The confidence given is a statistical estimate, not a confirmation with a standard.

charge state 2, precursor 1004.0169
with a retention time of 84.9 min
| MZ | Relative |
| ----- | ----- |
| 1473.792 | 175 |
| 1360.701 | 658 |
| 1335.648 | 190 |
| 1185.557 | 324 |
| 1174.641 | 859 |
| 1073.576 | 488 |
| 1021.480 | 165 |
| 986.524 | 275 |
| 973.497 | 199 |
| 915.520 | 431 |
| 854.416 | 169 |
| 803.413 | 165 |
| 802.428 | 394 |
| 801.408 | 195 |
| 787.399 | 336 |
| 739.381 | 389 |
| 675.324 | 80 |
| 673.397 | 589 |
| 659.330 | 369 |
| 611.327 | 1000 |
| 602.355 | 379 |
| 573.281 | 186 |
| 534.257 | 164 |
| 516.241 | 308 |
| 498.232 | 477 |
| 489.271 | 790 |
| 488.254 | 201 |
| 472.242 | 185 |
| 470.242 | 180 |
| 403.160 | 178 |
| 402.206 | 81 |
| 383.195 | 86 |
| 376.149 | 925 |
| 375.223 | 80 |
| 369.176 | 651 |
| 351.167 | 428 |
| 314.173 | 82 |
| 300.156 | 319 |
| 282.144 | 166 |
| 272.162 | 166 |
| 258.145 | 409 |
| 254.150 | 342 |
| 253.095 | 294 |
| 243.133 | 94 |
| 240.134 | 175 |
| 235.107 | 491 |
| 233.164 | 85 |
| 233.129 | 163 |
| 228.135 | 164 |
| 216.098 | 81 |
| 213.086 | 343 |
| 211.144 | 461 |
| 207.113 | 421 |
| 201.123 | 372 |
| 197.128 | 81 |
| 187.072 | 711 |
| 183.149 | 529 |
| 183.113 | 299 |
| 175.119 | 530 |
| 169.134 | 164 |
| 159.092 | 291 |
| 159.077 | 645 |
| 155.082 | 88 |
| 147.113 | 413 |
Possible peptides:
#1 EGLSFIE[Carbamidomethyl]TSALEALNVEK (90%)
Modifications: carbamidomethylation on E7 | Molecular formula: C88H143N21O32 | Monoisotopic mass: 2006.0208 Da | Mass error: -0.8 ppm | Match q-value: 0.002 | Precursor neutral mass: 2006.019 Da
Annotated peaks:
ion	m/z
y1	147.113
a2	159.077
int(LS-H2O)	183.113
b2	187.072
int(LS)	201.123
int(SF-CO)	207.113
int(LN)	228.135
int(SF)	235.107
int(LE)	243.133
y2-H2O	258.145
a3	272.162
b3-H2O	282.144
b3	300.156
int(ALE)	314.173
b4-H2O	369.176
y3	375.223
y4-NH3	472.242
y4	489.271
b5-H2O	516.241
b5	534.257
y5	602.355
y6	673.397
y7	802.428
y8	915.520
b9	1021.480
y10	1073.576
y11	1174.641
y12	1360.701
y13	1473.792

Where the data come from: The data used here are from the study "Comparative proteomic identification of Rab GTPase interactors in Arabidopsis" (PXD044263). Taxon: Arabidopsis thaliana. Experimental condition: strain: Col-0; material: roots; treatment: naphthyl acetic acid; dose: 5 µM; time: 3 days after treatment (17 days growth); medium: 0.3x Murashige and Skoog, 1% sucrose, liquid; extract: anti-GFP co-immunoprecipitation of crosslinked microsomes. Protease for the digest: trypsin. The instrument in this experiment was Q Exactive.